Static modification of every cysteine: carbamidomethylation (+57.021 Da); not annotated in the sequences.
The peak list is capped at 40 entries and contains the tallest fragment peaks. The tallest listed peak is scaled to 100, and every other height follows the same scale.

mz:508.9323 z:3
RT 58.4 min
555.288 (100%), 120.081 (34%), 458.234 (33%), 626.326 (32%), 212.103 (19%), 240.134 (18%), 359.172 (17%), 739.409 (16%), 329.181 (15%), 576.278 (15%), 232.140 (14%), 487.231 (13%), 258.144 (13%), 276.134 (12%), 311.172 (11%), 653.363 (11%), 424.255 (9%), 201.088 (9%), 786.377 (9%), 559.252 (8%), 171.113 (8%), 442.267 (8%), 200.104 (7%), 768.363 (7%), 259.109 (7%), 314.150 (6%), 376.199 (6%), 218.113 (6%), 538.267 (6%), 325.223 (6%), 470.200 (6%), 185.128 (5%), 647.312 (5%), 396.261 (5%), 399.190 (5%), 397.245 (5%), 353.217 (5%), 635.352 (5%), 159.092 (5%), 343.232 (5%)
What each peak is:
ion	m/z
y2 +GR	232.140
y4 +PE	458.234
y5 +P	555.288
y6 +A	626.326
y7 +I	739.409
b3 +GTV	258.144
b7	786.377
y5-NH3	538.267
b3-H2O	240.134
b7-H2O	768.363
int IA	185.128
int TVQ-H2O	311.172
int TVQ	329.181
immonium W	159.092
Proposed peptides:
#1 GTVQDWVIAPPEGR, fairly confident, 90%
Mods: none; Calculated mass: 1523.7732 Da; Mass error: +1.2 ppm; From protein: Pyridoxamine 5'-phosphate oxidase N-terminal domain-containing protein (SMACR_01281, A0A8S8ZZQ0); Taxon: Sordaria macrospora

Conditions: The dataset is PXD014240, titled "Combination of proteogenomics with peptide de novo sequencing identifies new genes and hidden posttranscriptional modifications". The sample was sourced from Sordaria macrospora. Conditions of this sample: strain: R19027 (wild type); genotype: wild type; genome: PRJNA391581; material: mycelium; time: 7 days; medium: BMM liquid medium; method: trypsin digestion, pH 8. Peptides were produced with trypsin as the protease.